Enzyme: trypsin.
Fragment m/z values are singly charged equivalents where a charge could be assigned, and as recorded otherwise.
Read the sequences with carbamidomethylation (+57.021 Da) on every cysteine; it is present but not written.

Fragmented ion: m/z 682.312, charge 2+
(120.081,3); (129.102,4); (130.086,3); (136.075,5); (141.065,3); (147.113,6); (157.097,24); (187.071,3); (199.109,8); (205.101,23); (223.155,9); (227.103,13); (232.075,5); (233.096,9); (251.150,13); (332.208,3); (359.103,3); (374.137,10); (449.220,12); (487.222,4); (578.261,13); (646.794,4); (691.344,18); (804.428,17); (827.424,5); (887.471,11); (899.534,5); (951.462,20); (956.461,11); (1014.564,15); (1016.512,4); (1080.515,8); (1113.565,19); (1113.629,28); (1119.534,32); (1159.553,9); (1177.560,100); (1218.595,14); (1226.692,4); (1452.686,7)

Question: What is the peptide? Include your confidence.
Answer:
1. ADPEM[Oxidation]LLEGNMK (confidence 0.99)

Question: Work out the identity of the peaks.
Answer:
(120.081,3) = ?; (129.102,4) = y1-H2O; (130.086,3) = y1-NH3; (136.075,5) = ?; (141.065,3) = ?; (147.113,6) = y1; (157.097,24) = ?; (187.071,3) = b2; (199.109,8) = int PE-CO; (205.101,23) = ?; (223.155,9) = ?; (227.103,13) = int PE; (232.075,5) = ?; (233.096,9) = ?; (251.150,13) = ?; (332.208,3) = ?; (359.103,3) = ?; (374.137,10) = int PEM[Oxidation]; (449.220,12) = y4; (487.222,4) = int PEM[Oxidation]L; (578.261,13) = y5; (646.794,4) = y11++; (691.344,18) = y6; (804.428,17) = y7; (827.424,5) = ?; (887.471,11) = y8-CH4SO; (899.534,5) = ?; (951.462,20) = y8; (956.461,11) = ?; (1014.564,15) = ?; (1016.512,4) = y9-CH4SO; (1080.515,8) = y9; (1113.565,19) = y10-CH4SO; (1113.629,28) = ?; (1119.534,32) = ?; (1159.553,9) = y10-H2O; (1177.560,100) = y10; (1218.595,14) = ?; (1226.692,4) = ?; (1452.686,7) = ?

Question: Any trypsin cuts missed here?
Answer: Missed cleavages: none.

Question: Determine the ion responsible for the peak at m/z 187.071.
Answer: The peak at m/z 187.071 is assigned to b2, which represents the first 2 residues (AD), charge 1+.

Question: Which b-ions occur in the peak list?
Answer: b2.

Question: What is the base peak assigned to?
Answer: The peak at m/z 1177.560 is assigned to y10, which represents the last 10 residues (PEMLLEGNMK), charge 1+.